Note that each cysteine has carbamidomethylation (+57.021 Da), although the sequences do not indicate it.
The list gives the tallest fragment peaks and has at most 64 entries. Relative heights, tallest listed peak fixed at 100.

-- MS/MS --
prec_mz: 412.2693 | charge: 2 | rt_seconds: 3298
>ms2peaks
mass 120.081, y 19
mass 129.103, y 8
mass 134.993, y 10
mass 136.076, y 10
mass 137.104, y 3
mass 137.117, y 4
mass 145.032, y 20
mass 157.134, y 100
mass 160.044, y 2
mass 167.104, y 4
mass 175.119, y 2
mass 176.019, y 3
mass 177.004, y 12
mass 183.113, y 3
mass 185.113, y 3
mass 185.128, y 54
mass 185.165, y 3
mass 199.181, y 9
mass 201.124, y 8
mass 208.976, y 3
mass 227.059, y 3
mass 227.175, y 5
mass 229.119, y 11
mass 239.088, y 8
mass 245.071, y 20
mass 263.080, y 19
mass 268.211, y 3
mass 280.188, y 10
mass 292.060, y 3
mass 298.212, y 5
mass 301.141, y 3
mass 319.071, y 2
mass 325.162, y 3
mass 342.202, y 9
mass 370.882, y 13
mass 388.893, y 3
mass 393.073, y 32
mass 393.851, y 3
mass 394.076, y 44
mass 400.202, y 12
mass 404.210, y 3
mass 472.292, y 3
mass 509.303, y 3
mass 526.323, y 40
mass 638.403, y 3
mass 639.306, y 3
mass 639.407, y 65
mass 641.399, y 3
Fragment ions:
185.128: b2 +AL
298.212: b3 +L
526.323: b5 +DI
639.407: b6 +I
509.303: y4-NH3
157.134: a2
199.181: int. LL-CO
201.124: int. LD-CO
227.175: int. LL
229.119: int. LD
342.202: int. LLD
Assignment: ALLDIIR(+10.01) [80%]

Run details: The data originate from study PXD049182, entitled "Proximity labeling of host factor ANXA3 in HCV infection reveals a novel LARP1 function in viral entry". The digest was prepared with trypsin. The measurements used Q Exactive as the mass spectrometer and HCD for fragmentation.